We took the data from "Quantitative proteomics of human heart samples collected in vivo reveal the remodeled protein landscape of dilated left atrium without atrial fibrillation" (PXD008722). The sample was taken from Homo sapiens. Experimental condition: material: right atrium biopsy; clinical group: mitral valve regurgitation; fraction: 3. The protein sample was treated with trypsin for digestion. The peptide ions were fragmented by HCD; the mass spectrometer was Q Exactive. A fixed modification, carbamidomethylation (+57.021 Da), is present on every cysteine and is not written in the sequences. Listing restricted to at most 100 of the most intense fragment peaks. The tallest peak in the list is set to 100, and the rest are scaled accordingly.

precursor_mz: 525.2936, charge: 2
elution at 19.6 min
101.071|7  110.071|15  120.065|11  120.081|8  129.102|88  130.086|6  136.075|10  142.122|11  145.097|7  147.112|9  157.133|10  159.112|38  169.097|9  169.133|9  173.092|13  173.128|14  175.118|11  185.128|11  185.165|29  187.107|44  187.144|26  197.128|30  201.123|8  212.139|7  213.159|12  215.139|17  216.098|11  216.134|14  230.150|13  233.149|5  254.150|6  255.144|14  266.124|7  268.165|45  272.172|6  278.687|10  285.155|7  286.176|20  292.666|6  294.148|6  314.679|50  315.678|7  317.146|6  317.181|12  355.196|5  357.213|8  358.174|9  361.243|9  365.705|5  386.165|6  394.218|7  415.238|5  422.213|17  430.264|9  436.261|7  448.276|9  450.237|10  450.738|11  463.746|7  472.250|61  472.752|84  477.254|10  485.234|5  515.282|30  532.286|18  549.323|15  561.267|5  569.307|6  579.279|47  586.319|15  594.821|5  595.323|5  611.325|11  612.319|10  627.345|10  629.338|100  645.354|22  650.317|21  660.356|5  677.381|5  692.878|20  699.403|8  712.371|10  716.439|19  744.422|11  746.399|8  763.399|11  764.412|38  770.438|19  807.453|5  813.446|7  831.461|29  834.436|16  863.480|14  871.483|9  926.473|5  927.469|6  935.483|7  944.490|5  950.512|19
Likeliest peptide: VSVSQTSKLT (prob. 99%)
Chemical formula: C44H80N12O17 | Precursor mass error: -3.6 ppm | Intensity explained: 22% | Bonds covered: 9 of 9 | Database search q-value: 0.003 | Protein match: Coagulation factor IX (F9, P00740) | Location: 181-190 | Observed mass: 1048.573 Da | Stretches of unproven order: none
Peak labels:
101.071  immonium Q
120.065  y1
159.112  a2
169.097  b2-H2O
187.107  b2
215.139  y2-H2O
233.149  y2
268.165  b3-H2O
286.176  b3
317.146  internal-SQT
317.181  internal-TSK
355.196  b4-H2O
361.243  y3
430.264  y4-H2O
448.276  y4
549.323  y5
660.356  y6-NH3
677.381  y6
746.399  y7-H2O
764.412  y7
863.480  y8
950.512  y9